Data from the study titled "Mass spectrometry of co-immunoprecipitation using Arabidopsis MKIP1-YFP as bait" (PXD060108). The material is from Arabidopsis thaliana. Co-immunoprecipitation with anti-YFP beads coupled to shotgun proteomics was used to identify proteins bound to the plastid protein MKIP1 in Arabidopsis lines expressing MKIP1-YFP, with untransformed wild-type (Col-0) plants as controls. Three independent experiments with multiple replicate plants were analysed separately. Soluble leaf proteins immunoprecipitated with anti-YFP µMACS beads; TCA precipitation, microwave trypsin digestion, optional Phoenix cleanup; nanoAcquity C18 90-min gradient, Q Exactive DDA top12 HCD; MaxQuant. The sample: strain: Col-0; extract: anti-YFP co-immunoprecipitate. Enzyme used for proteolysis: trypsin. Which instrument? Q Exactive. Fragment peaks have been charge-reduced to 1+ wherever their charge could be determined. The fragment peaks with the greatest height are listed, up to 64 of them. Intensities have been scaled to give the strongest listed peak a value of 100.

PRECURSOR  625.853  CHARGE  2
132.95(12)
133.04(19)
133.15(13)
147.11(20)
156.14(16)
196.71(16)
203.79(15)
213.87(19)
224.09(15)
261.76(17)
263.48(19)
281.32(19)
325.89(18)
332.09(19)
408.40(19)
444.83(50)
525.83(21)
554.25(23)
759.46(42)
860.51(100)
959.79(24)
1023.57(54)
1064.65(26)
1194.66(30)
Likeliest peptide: AGVYTEALSVLK 90%
Explained intensity: 34%
Backbone bonds with an ion: 4 of 11
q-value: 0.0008
Identified fragments:
m/z 147.11: y1
m/z 759.46: y7
m/z 860.51: y8
m/z 1023.57: y9